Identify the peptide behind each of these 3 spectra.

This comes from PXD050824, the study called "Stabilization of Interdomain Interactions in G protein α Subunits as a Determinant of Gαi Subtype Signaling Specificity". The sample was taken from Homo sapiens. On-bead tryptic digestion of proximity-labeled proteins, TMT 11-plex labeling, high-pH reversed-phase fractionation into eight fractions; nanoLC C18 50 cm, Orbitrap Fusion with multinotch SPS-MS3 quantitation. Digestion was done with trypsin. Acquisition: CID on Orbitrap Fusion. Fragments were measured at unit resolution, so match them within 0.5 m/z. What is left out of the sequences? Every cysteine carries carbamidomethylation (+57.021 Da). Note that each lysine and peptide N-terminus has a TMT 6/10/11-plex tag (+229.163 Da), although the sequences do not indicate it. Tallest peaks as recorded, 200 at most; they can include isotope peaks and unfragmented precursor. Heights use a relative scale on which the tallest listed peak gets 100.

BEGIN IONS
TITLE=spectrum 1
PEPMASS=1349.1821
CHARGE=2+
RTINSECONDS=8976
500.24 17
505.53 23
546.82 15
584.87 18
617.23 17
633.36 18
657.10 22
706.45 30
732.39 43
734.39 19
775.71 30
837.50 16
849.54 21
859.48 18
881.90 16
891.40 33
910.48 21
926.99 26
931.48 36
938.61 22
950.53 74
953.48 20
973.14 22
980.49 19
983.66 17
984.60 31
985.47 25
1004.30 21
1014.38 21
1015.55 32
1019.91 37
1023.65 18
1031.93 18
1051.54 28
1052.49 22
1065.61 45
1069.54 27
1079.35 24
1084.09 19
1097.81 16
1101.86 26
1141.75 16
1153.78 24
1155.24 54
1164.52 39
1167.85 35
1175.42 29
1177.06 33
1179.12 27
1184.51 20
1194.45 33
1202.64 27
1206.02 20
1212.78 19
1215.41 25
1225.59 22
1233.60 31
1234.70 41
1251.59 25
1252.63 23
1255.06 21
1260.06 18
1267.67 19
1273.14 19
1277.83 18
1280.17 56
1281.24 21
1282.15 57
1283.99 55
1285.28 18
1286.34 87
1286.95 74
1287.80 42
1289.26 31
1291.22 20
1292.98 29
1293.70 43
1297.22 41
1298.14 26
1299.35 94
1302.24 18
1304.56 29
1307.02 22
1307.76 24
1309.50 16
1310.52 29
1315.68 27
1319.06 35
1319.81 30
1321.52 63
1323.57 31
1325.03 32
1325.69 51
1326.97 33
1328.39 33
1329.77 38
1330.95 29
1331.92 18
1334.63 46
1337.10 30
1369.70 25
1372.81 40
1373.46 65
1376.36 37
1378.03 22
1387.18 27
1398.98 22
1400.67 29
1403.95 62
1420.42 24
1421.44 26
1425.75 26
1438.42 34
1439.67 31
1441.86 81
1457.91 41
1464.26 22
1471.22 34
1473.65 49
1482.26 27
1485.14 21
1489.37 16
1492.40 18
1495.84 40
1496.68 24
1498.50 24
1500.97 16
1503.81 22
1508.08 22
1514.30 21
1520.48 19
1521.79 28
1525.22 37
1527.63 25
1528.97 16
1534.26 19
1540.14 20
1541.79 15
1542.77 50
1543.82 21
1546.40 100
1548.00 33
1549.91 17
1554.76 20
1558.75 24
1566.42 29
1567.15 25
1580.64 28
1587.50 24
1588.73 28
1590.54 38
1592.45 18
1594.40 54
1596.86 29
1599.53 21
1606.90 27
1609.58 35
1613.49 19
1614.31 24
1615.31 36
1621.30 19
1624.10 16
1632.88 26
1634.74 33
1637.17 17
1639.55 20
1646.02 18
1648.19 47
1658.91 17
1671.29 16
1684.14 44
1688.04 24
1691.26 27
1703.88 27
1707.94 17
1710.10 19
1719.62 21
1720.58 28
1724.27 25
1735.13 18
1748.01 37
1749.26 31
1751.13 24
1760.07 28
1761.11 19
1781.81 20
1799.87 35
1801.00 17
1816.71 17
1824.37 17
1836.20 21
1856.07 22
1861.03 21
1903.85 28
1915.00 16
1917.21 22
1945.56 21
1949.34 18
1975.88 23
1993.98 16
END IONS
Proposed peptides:
* ITPFSYYTGIMEDIMNSEK (fairly confident, 90%)
Precursor error: +0.5 ppm | Cleavages seen: 10 of 18 | Organism: Homo sapiens | Observed mass: 2696.350 Da
Ions assigned: 505.53 -> y2 +EK, 706.45 -> y4 +NS, 837.50 -> y5 +M, 950.53 -> y6 +I, 1065.61 -> y7 +D, 1194.45 -> y8 +E, 1325.69 -> y9 +M, 1495.84 -> y11 +GI, 1596.86 -> y12 +T, 1760.07 -> y13 +Y, 938.61 -> b6, 1202.64 -> b8 +YT, 1372.81 -> b10 +GI, 1503.81 -> b11 +M, 1632.88 -> b12 +E, 1748.01 -> b13 +D, 1861.03 -> b14 +I, 910.48 -> a6, 1496.68 -> y11 iso1, 1761.11 -> y13 iso1

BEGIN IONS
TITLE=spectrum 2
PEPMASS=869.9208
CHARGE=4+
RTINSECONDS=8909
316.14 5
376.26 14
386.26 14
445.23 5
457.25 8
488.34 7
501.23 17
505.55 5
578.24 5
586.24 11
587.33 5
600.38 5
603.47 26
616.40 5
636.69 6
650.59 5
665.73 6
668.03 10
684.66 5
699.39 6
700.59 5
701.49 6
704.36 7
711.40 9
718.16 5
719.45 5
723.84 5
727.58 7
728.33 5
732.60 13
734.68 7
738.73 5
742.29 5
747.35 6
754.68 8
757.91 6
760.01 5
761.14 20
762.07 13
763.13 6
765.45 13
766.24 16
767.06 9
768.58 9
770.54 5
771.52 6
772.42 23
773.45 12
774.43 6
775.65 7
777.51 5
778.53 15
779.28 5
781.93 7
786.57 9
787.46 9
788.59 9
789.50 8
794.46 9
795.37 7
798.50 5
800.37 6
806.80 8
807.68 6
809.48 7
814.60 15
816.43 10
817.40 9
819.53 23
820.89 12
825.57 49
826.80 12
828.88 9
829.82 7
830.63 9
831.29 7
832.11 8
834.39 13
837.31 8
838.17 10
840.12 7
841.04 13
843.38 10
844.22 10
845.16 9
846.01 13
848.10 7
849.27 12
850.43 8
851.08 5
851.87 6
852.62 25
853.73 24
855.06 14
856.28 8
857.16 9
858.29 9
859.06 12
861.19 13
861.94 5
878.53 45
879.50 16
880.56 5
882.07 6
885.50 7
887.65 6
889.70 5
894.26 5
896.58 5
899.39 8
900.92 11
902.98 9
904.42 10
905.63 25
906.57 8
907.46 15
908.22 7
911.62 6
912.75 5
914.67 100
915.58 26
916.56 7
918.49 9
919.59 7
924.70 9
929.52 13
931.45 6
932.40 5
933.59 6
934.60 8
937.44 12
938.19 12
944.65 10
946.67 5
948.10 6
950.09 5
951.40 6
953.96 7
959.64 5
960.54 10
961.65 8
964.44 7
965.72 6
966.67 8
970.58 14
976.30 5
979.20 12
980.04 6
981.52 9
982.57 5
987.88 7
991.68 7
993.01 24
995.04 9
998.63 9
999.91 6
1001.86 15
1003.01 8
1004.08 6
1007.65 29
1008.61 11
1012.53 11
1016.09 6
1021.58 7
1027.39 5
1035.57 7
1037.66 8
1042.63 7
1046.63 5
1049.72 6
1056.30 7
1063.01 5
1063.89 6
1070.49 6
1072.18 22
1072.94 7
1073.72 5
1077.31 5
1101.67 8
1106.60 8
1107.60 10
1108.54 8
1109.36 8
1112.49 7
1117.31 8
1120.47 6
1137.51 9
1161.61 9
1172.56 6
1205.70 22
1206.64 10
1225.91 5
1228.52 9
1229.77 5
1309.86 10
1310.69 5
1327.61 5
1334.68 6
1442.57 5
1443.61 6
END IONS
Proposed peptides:
* SLGYDLPMVEEGEPDPEFEAILDTVDPNR (fairly confident, 90%)
Precursor error: -0.1 ppm | Cleavages seen: 15 of 28 | Organism: Homo sapiens | Observed mass: 3475.654 Da
Ions assigned: 386.26 -> y3 +PNR, 501.23 -> y4 +D, 600.38 -> y5 +V, 701.49 -> y6 +T, 816.43 -> y7 +D, 929.52 -> y8 +L, 1042.63 -> y9 +I, 914.67 -> y16^2+, 979.20 -> y17^2+ +E, 1007.65 -> y18^2+ +G, 1072.18 -> y19^2+ +E, 765.45 -> b5, 878.53 -> b6 +L, 1106.60 -> b8 +PM, 1205.70 -> b9 +V, 1334.68 -> b10 +E, 825.57 -> b13^2+ +EGE, 879.50 -> b6 iso1, 1206.64 -> b9 iso1

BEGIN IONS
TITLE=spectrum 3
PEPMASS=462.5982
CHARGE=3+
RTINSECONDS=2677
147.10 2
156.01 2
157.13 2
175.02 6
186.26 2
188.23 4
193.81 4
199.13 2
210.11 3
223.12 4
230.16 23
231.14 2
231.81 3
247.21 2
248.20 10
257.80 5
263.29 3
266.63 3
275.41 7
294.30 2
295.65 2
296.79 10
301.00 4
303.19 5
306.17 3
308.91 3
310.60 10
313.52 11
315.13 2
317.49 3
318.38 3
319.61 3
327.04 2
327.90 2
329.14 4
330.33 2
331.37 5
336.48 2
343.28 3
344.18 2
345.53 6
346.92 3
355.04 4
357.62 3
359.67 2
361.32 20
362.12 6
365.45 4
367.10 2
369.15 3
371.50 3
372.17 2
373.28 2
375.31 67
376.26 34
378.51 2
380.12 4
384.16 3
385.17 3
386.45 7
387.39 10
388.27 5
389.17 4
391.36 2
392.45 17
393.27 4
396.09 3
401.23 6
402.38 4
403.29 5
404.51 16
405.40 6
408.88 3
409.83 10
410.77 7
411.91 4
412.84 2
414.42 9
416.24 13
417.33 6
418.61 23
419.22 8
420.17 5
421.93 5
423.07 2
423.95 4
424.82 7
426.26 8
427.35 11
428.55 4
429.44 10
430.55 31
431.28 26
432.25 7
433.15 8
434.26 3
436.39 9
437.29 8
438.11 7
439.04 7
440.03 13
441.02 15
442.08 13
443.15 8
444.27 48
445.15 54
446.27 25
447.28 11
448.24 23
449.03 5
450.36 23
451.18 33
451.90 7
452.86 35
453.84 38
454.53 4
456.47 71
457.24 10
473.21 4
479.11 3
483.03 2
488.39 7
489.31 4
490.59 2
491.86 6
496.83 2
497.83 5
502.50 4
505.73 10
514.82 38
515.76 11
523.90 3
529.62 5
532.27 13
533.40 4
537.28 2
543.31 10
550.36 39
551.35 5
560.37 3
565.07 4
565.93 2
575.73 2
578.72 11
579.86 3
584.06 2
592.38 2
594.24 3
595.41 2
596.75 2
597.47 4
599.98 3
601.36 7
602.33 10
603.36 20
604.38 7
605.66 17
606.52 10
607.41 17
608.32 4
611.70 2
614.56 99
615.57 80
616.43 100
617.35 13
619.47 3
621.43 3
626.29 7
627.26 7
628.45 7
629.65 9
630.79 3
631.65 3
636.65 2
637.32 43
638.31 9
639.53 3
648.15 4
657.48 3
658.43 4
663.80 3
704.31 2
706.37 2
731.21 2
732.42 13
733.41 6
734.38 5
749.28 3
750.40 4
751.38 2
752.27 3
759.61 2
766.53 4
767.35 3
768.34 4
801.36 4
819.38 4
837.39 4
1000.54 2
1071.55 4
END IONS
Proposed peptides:
* RYAESSSK (confident, 99%)
Precursor error: +0.8 ppm | Cleavages seen: 4 of 7 | Organism: Homo sapiens | Observed mass: 1384.773 Da
Ions assigned: 550.36 -> y3 +SSK, 637.32 -> y4 +S, 1000.54 -> y7 +YAE, 375.31 -> b4^2+, 505.73 -> b7^2+ +SSS, 602.33 -> b3-H2O, 603.36 -> b3-NH3, 409.83 -> b5-H2O^2+, 419.22 -> y6^2+ or b5^2+, 532.27 -> b2-NH3 or y3-H2O, 551.35 -> y3 iso1, 604.38 -> b3-NH3 iso1, 638.31 -> y4 iso1